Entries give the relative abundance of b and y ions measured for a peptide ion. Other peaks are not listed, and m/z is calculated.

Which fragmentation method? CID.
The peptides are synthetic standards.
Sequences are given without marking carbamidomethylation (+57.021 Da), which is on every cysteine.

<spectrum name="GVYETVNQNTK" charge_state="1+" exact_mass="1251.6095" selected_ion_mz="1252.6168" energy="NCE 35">
<mz_values>362.203 449.203 490.262 550.251 604.305 649.319 703.373 763.362 804.421 891.421 933.464 1005.464 1096.527 1106.511 1195.595</mz_values>
<intensity_values>4 3 16 9 100 11 31 7 70 23 35 9 63 15 2</intensity_values>
<annotation>"y3" "b4" "y4" "b5" "y5" "b6" "y6" "b7" "y7" "b8" "y8" "b9" "y9" "b10" "y10"</annotation>
</spectrum>

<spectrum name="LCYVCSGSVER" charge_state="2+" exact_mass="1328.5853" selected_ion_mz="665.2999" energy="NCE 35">
<mz_values>274.122 304.162 397.677 403.230 437.185 447.211 490.262 528.743 536.254 547.283 608.758 634.315 696.284 783.316 794.346 840.338 893.415 927.370 1026.438 1056.478 1155.481</mz_values>
<intensity_values>25 4 1 5 25 1 7 4 20 18 19 29 8 4 70 3 45 3 3 100 3</intensity_values>
<annotation>"b2" "y2" "y7²⁺" "y3" "b3" "y8²⁺" "y4" "y9²⁺" "b4" "y5" "y10²⁺" "y6" "b5" "b6" "y7" "b7" "y8" "b8" "b9" "y9" "b10"</annotation>
</spectrum>

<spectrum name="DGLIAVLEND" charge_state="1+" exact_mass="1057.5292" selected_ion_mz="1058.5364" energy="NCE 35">
<mz_values>399.224 470.261 490.214 569.329 589.283 660.320 682.413 773.404 811.456 886.488 925.499 943.509</mz_values>
<intensity_values>8 19 5 72 14 17 71 8 100 1 73 6</intensity_values>
<annotation>"b4" "b5" "y4" "b6" "y5" "y6" "b7" "y7" "b8" "y8" "b9" "y9"</annotation>
</spectrum>

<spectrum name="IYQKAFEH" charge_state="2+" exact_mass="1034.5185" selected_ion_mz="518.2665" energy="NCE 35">
<mz_values>156.077 267.158 277.155 285.119 380.193 405.213 432.188 461.725 503.225 533.308 604.345 631.320 751.414 759.378 880.456 922.442</mz_values>
<intensity_values>19 5 27 6 15 18 18 100 44 5 14 57 9 67 39 13</intensity_values>
<annotation>"y1" "b4²⁺" "b2" "y2" "y6²⁺" "b3" "y3" "y7²⁺" "y4" "b4" "b5" "y5" "b6" "y6" "b7" "y7"</annotation>
</spectrum>

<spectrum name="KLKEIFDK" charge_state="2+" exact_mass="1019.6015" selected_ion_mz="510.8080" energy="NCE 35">
<mz_values>147.113 242.186 262.140 370.281 380.242 390.219 409.208 437.755 446.761 499.324 522.292 612.408 651.335 759.476 779.430 874.503 892.514</mz_values>
<intensity_values>6 15 15 9 2 5 18 10 21 8 19 11 30 18 75 73 100</intensity_values>
<annotation>"y1" "b2" "y2" "b3" "b6²⁺" "y6²⁺" "y3" "b7²⁺" "y7²⁺" "b4" "y4" "b5" "y5" "b6" "y6" "b7" "y7"</annotation>
</spectrum>

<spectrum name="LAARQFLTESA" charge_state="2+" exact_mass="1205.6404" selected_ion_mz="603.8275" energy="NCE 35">
<mz_values>177.087 185.128 306.130 344.200 400.742 407.177 412.267 451.266 476.248 511.767 515.788 520.261 540.325 547.285 559.304 667.330 687.394 795.388 800.478 901.525 951.489 1022.527 1030.568 1093.564</mz_values>
<intensity_values>5 2 7 3 2 24 5 9 2 4 59 13 13 12 97 6 27 4 100 48 2 6 40 1</intensity_values>
<annotation>"y2" "b2" "y3" "b6²⁺" "b7²⁺" "y4" "b4" "b8²⁺" "y8²⁺" "y9²⁺" "b9²⁺" "y5" "b5" "y10²⁺" "b10²⁺" "y6" "b6" "y7" "b7" "b8" "y8" "y9" "b9" "y10"</annotation>
</spectrum>